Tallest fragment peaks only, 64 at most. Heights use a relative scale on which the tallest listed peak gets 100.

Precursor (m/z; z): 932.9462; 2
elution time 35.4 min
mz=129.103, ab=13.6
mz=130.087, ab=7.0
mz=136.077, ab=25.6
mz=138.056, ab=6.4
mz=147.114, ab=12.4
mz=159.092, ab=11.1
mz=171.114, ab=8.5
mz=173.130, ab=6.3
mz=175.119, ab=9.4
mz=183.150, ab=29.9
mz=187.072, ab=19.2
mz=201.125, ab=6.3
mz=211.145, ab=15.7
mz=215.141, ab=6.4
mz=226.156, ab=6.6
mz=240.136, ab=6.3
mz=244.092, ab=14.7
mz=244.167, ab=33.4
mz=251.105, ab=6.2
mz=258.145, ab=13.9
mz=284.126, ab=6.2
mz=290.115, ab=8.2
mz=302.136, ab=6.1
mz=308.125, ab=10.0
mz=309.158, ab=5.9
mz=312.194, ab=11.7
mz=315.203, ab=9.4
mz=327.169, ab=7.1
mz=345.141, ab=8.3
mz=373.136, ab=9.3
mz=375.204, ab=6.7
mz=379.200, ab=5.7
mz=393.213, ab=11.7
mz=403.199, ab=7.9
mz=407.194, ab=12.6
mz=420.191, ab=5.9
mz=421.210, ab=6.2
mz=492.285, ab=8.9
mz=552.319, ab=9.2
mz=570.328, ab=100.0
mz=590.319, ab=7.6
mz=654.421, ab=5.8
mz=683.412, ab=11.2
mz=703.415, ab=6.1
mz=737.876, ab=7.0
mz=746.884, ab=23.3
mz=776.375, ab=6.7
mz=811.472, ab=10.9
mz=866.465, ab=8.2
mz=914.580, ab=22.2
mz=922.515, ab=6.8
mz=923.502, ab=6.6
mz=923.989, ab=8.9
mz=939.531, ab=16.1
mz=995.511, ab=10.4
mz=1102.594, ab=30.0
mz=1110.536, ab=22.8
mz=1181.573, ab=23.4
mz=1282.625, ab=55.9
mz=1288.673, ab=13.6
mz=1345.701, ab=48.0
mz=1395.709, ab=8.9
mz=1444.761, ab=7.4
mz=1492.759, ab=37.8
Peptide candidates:
1) ADGEPITADEYLENSLK (99%)
PTMs: none | Elemental formula: C80H125N19O32 | Precursor error: +2.2 ppm | Share of listed intensity explained: 36% | Backbone bonds with an ion: 11 of 16 | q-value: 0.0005 | Species: Equus caballus | Precursor neutral mass: 1863.878 Da
Peak labels:
| m/z | ion |
|---|---|
| 129.103 | y1-H2O |
| 130.087 | y1-NH3 |
| 136.077 | immonium Y |
| 147.114 | y1 |
| 187.072 | b2 |
| 244.092 | b3 |
| 284.126 | internal GEP |
| 312.194 | internal PIT |
| 345.141 | a4 |
| 373.136 | b4 |
| 590.319 | y5 |
| 737.876 | y13-H2O²⁺ |
| 746.884 | y13²⁺ |
| 866.465 | y7 |
| 995.511 | y8 |
| 1110.536 | y9 |
| 1181.573 | y10 |
| 1282.625 | y11 |
| 1395.709 | y12 |
| 1492.759 | y13 |

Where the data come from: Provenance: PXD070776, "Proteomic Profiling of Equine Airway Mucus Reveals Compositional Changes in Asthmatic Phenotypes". Taxon: Equus caballus. Enzyme: trypsin. Fragmentation: HCD; instrument: Q Exactive HF.